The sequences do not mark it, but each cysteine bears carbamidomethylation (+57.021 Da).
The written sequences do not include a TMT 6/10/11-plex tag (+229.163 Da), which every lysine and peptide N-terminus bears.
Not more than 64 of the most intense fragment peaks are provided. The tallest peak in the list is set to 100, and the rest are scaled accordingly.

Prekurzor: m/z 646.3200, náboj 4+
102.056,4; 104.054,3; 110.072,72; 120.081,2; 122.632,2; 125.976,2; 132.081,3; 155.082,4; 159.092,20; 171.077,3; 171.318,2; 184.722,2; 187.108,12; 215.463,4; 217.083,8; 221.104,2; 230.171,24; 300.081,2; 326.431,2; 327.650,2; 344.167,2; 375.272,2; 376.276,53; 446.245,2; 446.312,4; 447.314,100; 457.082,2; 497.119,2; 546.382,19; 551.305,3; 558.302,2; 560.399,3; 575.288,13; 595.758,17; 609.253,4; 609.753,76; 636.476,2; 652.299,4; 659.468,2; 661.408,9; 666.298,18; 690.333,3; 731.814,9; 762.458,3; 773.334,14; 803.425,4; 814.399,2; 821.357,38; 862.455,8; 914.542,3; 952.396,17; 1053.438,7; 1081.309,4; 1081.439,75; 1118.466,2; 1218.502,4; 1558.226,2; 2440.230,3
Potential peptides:
  SEEMDMEHIMTWATDVAK 0.99
Elemental formula: C105[13C]8H178N24[15N]2O36S3 | Matched intensity: 82% | Bond coverage: 13 of 17 | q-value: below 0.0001 | Precursor neutral mass: 2581.251 Da | Residues whose order the peaks leave open: S1-E2, M4-D5, T11-A13
Annotated peaks: Imm-E = 102.056, Imm-M = 104.054, Imm-H = 110.072, Imm-W = 159.092, internal TD = 217.083, intact tag = 230.171, y1 = 376.276, b2 = 446.245, y2 = 447.314, y3 = 546.382, b3 = 575.288, b8²⁺ = 609.753, y4 = 661.408, b9²⁺ = 666.298, b10²⁺ = 731.814, y5 = 762.458, b11-H2O²⁺ = 773.334, b5 = 821.357, b6 = 952.396, a7 = 1053.438, b7 = 1081.439, b8 = 1218.502

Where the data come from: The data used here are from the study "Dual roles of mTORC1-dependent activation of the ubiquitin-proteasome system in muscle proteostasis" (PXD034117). The material is from Mus musculus. Proteins were proteolysed with trypsin. Spectra were acquired on Q Exactive HF.